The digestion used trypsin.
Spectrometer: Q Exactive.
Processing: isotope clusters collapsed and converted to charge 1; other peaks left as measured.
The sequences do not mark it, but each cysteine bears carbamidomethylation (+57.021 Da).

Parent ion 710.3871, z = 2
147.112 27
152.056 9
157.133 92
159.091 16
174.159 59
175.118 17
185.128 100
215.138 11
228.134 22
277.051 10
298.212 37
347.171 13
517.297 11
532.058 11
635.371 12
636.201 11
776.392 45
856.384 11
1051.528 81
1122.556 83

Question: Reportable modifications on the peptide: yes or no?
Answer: Nope.

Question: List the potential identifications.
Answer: ALIAFQMQQLEK
Confidence in the match: near certain

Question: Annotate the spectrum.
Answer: 147.112 (y1); 157.133 (a2); 185.128 (b2); 298.212 (b3); 347.171 (internal AFQ); 517.297 (y4); 776.392 (y6); 1051.528 (y8); 1122.556 (y9)